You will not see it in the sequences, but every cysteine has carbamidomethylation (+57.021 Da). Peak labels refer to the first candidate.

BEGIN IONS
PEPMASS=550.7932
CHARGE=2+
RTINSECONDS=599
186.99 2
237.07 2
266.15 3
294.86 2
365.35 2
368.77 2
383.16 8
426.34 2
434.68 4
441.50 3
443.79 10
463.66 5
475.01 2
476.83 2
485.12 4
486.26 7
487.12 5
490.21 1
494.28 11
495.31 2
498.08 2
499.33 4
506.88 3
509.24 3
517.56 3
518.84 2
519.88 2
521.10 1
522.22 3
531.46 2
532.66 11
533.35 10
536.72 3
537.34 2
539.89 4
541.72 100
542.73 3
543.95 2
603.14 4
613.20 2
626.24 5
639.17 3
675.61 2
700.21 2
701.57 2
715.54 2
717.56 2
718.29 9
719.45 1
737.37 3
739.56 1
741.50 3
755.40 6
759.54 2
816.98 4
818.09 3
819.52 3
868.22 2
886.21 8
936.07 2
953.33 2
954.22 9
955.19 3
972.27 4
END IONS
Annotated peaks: y3 at 383.16, y7 2+ at 443.79, y8 2+ at 494.28, y4 at 498.08, parent-H2O 2+ at 541.72, b5 at 603.14, y5 at 626.24, b6-H2O at 700.21, b6 at 718.29, b6 isotope at 719.45, y6-H2O at 737.37, y6 at 755.40, y7 at 886.21, b8 at 954.22, b8 isotope at 955.19
Peptide candidates:
1) LTMEKDVHK [confident]
Explained intensity: 56%
Protein's organism: Trichococcus patagoniensis

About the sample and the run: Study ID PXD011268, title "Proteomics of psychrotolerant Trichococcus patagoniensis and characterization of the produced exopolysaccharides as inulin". The sample is from Trichococcus patagoniensis. Sample conditions: strain: DSM 18806T; material: cells; treatment: growth at 30 °C; extract: French press lysate, in-gel tryptic digest; fraction: gel slice d. Digestion of the proteins employed trypsin. Peptides were fragmented with CID and the spectra were recorded on LTQ Orbitrap. The fragment scans are low resolution (about ±0.5 m/z).